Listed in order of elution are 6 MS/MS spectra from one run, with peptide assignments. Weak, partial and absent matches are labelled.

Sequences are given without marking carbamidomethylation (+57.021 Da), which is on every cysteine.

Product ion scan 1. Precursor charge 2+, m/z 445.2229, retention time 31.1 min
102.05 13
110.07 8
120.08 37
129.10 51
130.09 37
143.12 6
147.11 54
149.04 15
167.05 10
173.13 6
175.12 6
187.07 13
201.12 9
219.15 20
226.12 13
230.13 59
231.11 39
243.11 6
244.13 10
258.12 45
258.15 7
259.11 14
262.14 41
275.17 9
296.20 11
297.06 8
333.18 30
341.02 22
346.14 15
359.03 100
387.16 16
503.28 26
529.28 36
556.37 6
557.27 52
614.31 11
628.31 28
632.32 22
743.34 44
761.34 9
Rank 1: QFE(-18.01)GLADK
Assignment confidence: 0.75
Ions assigned: y1 147.11 | b5 557.27 | y1-H2O 129.10 | b2-H2O 258.12 | b7 743.34 | y2 262.14 | y1-NH3 130.09 | imm(F) 120.08 | a5 529.28 | y3 333.18 | b6 628.31 | y5 503.28 | b3 387.16 | b2-NH3 259.11 | int. AD 187.07 | y6 614.31 | y2-H2O 244.13

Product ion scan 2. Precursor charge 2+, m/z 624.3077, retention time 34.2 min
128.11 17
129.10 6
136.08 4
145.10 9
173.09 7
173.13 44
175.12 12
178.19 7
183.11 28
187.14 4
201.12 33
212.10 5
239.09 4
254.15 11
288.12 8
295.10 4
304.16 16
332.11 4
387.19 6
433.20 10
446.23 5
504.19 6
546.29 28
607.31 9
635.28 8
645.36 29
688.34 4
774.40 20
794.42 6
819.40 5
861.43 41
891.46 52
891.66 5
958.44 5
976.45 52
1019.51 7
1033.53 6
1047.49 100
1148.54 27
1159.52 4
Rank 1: VTADSEVLEER
Assignment confidence: 0.99
Chemical formula: C51H86N14O22; Precursor error: -2.6 ppm; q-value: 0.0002; Order not fixed by the main ion series: none
Ions assigned: y9 1047.49 | y8 976.45 | a2 173.13 | y7 861.43 | b2 201.12 | y5 645.36 | b2-H2O 183.11 | y4 546.29 | y10 1148.54 | y6 774.40 | y2 304.16 | y1 175.12 | b3-H2O 254.15 | y3 433.20 | int. TA-CO 145.10 | int. TAD 288.12 | int. TA 173.09 | b4 387.19 | y8-H2O 958.44 | int. DSE 332.11

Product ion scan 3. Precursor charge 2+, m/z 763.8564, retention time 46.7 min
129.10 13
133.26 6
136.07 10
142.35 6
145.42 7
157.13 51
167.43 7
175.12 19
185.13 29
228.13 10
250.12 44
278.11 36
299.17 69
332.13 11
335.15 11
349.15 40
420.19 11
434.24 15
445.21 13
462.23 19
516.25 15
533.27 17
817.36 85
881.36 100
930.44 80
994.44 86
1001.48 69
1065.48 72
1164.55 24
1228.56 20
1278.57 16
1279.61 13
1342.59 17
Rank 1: AINYALGNEM(+15.99)VCR
Assignment confidence: 0.99
Chemical formula: C63H103N19O21S2; Precursor error: -2.3 ppm; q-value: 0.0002; Order not fixed by the main ion series: A1-I2, G7-V11
Ions assigned: y7 881.36 | y8 994.44 | y7-CH4SO 817.36 | y8-CH4SO 930.44 | y9 1065.48 | b3 299.17 | y9-CH4SO 1001.48 | a2 157.13 | int. NY-CO 250.12 | int. NYA 349.15 | int. NY 278.11 | b2 185.13 | y10-CH4SO 1164.55 | y1 175.12 | b4 462.23 | y11 1342.59 | b5 533.27 | a4 434.24 | b5-NH3 516.25 | b4-NH3 445.21 | y2 335.15 | imm(Y) 136.07 | int. IN 228.13

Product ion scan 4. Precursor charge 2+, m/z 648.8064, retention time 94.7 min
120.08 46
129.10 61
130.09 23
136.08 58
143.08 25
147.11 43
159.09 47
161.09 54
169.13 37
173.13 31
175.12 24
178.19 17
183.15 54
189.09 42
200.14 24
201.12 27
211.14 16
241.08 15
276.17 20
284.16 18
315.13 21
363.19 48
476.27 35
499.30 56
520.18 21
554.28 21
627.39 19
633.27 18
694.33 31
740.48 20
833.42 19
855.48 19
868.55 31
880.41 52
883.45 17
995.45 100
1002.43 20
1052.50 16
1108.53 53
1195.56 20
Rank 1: TSLDWW(+31.99)ITDK
Assignment confidence: 0.85
Chemical formula: C59H85N13O20; Precursor error: -4.0 ppm; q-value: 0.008; Order not fixed by the main ion series: T8-D9
Ions assigned: y7 995.45 | y1-H2O 129.10 | a2 161.09 | y8 1108.53 | y6 880.41 | y3 363.19 | imm(W) 159.09 | y1 147.11 | b2 189.09 | y4 476.27 | y5 694.33 | int. SL-CO 173.13 | int. SL 201.12 | y1-NH3 130.09 | int. DWW(+31.99) 520.18 | y9 1195.56 | b3-H2O 284.16 | int. LDWW(+31.99) 633.27

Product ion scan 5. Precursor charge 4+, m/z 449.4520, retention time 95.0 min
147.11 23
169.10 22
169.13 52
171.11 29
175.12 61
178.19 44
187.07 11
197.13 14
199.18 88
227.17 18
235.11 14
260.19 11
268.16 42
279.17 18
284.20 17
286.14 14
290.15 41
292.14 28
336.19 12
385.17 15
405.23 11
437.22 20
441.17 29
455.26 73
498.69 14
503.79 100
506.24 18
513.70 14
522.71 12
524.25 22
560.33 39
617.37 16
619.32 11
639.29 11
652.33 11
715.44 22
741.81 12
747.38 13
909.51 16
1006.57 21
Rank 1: APVPTGEVYFADSFDR with an aluminium ion in place of three protons (+23.958 Da); the site is not settled
Assignment confidence: 0.90
Ions assigned: y1 175.12 | b3 268.16 | y2 290.15 | y7^2 441.17 | y4 524.25 | b2 169.10 | y4-H2O 506.24 | int. PTGE 385.17 | int. GEV 286.14 | y8-H2O^2 513.70 | y8^2 522.71 | b7 652.33

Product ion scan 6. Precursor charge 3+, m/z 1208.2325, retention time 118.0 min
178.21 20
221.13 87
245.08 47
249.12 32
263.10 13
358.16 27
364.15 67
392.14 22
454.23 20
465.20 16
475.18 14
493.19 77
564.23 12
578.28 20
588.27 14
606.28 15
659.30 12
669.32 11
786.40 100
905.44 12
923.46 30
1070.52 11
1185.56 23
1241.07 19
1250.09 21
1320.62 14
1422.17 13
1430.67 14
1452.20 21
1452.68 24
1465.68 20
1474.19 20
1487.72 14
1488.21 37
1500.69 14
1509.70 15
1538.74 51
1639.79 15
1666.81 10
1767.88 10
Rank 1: TFDEIASGFR(+0.98)QGGASQSDKTPEELFHPLGADSQV
Assignment confidence: 0.80
Ions assigned: y8 786.40 | a2 221.13 | b4 493.19 | b3 364.15 | y14 1538.74 | int. DE 245.08 | b2 249.12 | y9 923.46 | int. DEI 358.16 | y23^2 1185.56 | int. FDE 392.14 | a5 578.28 | int. PLGAD 454.23 | y24-NH3^2 1241.07 | a4 465.20 | y15 1639.79 | b5 606.28 | b4-H2O 475.18 | y29-NH3^2 1500.69 | b5-H2O 588.27 | int. FD 263.10 | y9-H2O 905.44 | b6-H2O 659.30 | y10 1070.52 | y16 1767.88

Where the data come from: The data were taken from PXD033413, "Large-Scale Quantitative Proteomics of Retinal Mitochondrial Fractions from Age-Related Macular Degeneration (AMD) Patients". Taxonomy: Homo sapiens. Conditions of this sample: material: retinal pigment epithelium, organelle-enriched fraction; clinical group: early AMD (Minnesota Grading System stage 2). Proteins were proteolysed with trypsin. These spectra were measured on Orbitrap Fusion Lumos.